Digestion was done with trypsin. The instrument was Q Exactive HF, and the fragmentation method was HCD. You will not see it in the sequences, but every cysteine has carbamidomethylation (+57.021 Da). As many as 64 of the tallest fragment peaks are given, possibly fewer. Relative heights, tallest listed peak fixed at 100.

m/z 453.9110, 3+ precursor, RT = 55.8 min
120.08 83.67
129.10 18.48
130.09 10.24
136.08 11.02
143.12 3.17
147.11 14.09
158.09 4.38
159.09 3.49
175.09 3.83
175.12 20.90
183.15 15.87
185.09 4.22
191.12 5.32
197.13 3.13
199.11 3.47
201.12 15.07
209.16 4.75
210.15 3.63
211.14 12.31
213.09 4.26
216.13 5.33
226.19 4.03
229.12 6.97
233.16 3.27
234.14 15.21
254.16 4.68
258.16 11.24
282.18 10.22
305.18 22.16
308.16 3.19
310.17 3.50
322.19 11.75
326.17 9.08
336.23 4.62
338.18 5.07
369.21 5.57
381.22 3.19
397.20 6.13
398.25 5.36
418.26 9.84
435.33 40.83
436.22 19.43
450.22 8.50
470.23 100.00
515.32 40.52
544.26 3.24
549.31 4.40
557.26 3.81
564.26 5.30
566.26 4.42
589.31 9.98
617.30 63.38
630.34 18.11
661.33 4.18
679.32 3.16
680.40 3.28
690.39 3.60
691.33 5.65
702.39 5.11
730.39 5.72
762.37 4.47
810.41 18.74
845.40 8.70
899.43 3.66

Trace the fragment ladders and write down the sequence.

The precursor sits at m/z 453.9110 with charge 3+, so the neutral mass is 1358.711 Da.

y series, C-terminal residue first, counted from water plus a proton (19.018):
y1 147.11: +128.09 = K
y2 234.14: +87.03 = S
y3 305.18: +71.04 = A
y4 418.26: +113.08 = L/I
y5 515.32: +97.06 = P
y6 630.34: +115.02 = D
Between the last y ion and the whole peptide (MH+): 729.38 = a stretch that the mass alone does not identify

Take a proton (1.007) as the start and read the b series from the N-terminus:
b2 254.16: +253.15 = possibly P + R
b4 470.23: +216.07 = possibly D + T, or E + S
b5 617.30: +147.07 = F
b6 730.39: +113.09 = L/I
b7 845.40: +115.01 = D

Together the steps give [253.15][216.07]FLDPLASK, with each open stretch written as its mass. Leu and Ile weigh the same, so both are written L.

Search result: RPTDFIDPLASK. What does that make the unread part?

253.15 = RP (calculated 253.154)
216.07 = TD (calculated 216.075)
The peptide's calculated mass is 1358.719 Da.

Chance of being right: 99%
Explained peaks:
immonium F	120.08
y1-H2O	129.10
y1-NH3	130.09
y1	147.11
internal PL-CO	183.15
internal DP-CO	185.09
internal PT	199.11
y4-NH3++	201.12
internal PL	211.14
internal DP	213.09
y2-H2O	216.13
internal ID	229.12
y2	234.14
b2	254.16
y5++	258.16
internal PLA	282.18
y3	305.18
internal IDP	326.17
b3-NH3	338.18
internal PLAS	369.21
internal DPLA	397.20
y4	418.26
b4	470.23
y5	515.32
a5	589.31
b5	617.30
y6	630.34
a6	702.39
b6	730.39
b7	845.40
Looks chimeric with: FDRLETHMTPEMFR/4 at m/z 453.21, with y1 175.12, y2 322.19, b5 661.33, y5 679.32, b6 762.37, b7 899.43